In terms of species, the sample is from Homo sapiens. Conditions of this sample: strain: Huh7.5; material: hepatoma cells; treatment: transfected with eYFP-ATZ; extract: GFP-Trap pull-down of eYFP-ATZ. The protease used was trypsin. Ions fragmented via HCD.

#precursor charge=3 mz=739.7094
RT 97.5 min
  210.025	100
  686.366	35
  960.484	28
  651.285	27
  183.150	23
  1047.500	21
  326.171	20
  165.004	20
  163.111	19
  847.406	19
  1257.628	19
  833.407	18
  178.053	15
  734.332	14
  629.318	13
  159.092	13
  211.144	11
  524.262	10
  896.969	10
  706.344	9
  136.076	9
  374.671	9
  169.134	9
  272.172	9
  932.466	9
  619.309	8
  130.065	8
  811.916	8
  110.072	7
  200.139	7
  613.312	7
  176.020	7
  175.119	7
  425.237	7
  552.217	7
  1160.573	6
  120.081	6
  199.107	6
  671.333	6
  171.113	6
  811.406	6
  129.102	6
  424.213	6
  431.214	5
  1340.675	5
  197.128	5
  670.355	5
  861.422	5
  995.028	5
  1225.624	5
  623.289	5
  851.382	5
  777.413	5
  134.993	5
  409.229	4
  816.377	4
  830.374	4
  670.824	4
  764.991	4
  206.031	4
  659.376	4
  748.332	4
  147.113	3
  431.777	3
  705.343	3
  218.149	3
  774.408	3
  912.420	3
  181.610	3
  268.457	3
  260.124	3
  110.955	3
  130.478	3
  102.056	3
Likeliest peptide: GNQHDVPVIPLDVVDNQTEK
Chance of being right: 0.99
PTMs: none
Elemental formula: C95H153N27O34
Monoisotopic mass: 2216.1073 Da
Bond coverage: 12 of 19
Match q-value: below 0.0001
Taxon: Homo sapiens
Residues the ladder does not order: G1-D5, N16-E19
Annotation:
102.056 → immonium E
110.072 → immonium H
129.102 → y1-H2O
147.113 → y1
326.171 → PLD internal
374.671 → b7++
424.213 → b8++
425.237 → PLDV internal
524.262 → y9++
552.217 → b5
619.309 → y5
623.289 → a6
629.318 → y11++
651.285 → b6
734.332 → y6
748.332 → b7
816.377 → y7-NH3
830.374 → b8-NH3
833.407 → y7
847.406 → b8
932.466 → y8
960.484 → b9
1047.500 → y9
1160.573 → y10
1257.628 → y11